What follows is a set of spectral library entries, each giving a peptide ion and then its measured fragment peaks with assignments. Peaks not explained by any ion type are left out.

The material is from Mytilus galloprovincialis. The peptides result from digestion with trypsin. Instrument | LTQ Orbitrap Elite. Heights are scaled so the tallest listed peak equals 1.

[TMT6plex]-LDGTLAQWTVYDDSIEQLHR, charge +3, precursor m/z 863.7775
1374.6606 0.247 = y11
1275.5930 0.800 = y10
1112.5277 0.333 = y9
997.5042 0.201 = y8
928.5306 1.000 = b7
882.4736 0.246 = y7
800.4677 0.664 = b6
729.4338 0.392 = b5
701.4372 0.190 = a5
682.3572 0.120 = y5
616.3496 0.220 = b4
458.2805 0.134 = b2
230.1699 0.114 = cleaved tag
175.1185 0.174 = y1
159.0914 0.548 = W immonium
136.0754 0.250 = Y immonium
101.0708 0.171 = Q immonium
Confidence: 99%

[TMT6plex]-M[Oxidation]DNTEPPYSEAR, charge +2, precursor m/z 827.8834
1278.5459 0.242 = y11
1163.5254 0.224 = y10
1146.4979 0.088 = y10-17
1049.4840 0.136 = y9
948.4341 0.112 = y8
836.3640 0.145 = b5
819.3999 1.000 = y7
802.3768 0.356 = y7-17
772.3665 0.406 = b5-64
722.3459 0.124 = y6
643.3221 0.201 = b4-64
428.2327 0.112 = b2-64
246.1552 0.133 = y2
230.1698 0.132 = cleaved tag
175.1187 0.220 = y1
Confidence: 99%

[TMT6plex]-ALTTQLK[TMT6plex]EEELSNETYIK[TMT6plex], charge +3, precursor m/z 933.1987
1583.7883 0.161 = y11
1454.7466 0.136 = y10
1083.5872 0.392 = y7
996.5546 0.076 = y6
857.5294 0.176 = b6
753.4719 0.235 = y4
744.4467 0.160 = b5
716.4513 0.128 = a5
652.4237 0.210 = y3
616.3898 0.093 = b4
515.3408 0.087 = b3
489.3600 0.310 = y2
414.2923 0.133 = b2
376.2753 0.389 = y1
301.2072 0.317 = b1
273.2133 0.174 = a1
230.1702 1.000 = cleaved tag
136.0760 0.077 = Y immonium
Confidence: 99%